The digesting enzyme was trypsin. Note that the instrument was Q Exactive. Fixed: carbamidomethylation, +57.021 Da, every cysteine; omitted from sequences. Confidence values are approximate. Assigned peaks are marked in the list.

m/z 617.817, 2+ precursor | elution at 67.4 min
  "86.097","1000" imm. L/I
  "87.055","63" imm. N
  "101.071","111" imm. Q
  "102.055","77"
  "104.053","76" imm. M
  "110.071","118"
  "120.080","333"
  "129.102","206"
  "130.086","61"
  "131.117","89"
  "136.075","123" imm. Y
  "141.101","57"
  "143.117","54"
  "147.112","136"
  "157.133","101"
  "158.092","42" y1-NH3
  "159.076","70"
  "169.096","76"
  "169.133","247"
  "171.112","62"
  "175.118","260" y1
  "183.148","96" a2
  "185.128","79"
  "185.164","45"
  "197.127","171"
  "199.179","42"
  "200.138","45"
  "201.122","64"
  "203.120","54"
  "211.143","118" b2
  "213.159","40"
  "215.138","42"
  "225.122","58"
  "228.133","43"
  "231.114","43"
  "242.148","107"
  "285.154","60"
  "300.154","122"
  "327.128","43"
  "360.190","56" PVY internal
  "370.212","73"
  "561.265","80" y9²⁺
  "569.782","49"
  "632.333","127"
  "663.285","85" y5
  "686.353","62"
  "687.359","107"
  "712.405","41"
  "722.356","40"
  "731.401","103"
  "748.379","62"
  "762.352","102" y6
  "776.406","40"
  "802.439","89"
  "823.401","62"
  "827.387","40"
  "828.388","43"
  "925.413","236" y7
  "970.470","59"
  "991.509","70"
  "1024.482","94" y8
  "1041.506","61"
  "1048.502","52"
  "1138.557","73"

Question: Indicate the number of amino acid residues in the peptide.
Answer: A total of 10 residues.

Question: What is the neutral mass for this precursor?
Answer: Applying (m/z − 1.00728) × 2 yields 1233.619 Da.

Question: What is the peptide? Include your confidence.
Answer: {"LPVYVQNMDR": "almost certain, 99%"}